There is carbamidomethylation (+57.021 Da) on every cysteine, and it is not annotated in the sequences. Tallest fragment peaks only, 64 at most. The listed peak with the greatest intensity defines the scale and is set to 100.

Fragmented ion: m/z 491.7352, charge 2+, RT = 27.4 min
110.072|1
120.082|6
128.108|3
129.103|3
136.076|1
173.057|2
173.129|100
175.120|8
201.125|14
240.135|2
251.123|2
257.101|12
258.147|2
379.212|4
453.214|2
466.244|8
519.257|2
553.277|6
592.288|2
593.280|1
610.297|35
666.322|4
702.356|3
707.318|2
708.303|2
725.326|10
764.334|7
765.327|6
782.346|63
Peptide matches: {"SLGN[Deamidated]GSSGFR": "very strong"}
Modified residues: deamidation on N4
Theoretical neutral mass: 981.4516 Da
Error: +4.3 ppm
Matched intensity: 89%
Cleavages seen: 7 of 9
From protein: Keratin-associated protein 13-4 (KRTAP13-4, Q3LI77)
Residues: 104-113
Organism: Homo sapiens
Order taken from the database: S1-L2, G8-F9
Labelled peaks:
110.072|1 <?>
120.082|6 <imm(F)>
128.108|3 <?>
129.103|3 <?>
136.076|1 <?>
173.057|2 <internal-GN[Deamidated]>
173.129|100 <a_2>
175.120|8 <y_1>
201.125|14 <b_2>
240.135|2 <b_3-H2O>
251.123|2 <?>
257.101|12 <?>
258.147|2 <b_3>
379.212|4 <y_3>
453.214|2 <?>
466.244|8 <y_4>
519.257|2 <?>
553.277|6 <y_5>
592.288|2 <y_6-H2O>
593.280|1 <?>
610.297|35 <y_6>
666.322|4 <?>
702.356|3 <?>
707.318|2 <y_7-H2O>
708.303|2 <y_7-NH3>
725.326|10 <y_7>
764.334|7 <y_8-H2O>
765.327|6 <y_8-NH3>
782.346|63 <y_8>

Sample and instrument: Organism of origin: Homo sapiens. Dissociation method: HCD.